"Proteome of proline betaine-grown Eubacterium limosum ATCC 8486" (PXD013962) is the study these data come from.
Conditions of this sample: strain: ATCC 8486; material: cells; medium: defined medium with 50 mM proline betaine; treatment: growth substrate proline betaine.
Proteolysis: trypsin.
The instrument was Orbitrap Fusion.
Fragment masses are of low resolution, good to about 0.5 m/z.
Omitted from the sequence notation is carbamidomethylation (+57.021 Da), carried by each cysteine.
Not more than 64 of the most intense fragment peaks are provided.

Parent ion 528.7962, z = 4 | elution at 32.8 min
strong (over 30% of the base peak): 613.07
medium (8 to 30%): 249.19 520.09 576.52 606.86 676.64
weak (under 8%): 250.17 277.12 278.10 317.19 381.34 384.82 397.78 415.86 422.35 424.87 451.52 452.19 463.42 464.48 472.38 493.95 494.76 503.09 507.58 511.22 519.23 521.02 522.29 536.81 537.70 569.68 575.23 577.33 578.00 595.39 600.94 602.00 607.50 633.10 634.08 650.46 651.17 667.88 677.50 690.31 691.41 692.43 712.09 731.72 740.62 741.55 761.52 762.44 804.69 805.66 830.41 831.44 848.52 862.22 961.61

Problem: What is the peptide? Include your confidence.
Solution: YILDQGASLILMSHLGRPK (secure)

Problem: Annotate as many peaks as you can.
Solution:
249.19 a(2)
277.12 b(2)
463.42 y(8)^2+
472.38 b(9)-H2O^2+
520.09 y(9)^2+
536.81 y(15)^3+
576.52 y(10)^2+
606.86 y(17)-H2O^3+
613.07 y(17)^3+
676.64 y(12)^2+
690.31 b(6)
691.41 b(6) iso1
740.62 y(14)^2+
804.69 y(15)^2+

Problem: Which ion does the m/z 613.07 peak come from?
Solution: m/z 613.07 corresponds to y(17)^3+, i.e. the last 17 residues (LDQGASLILMSHLGRPK), charge 3+.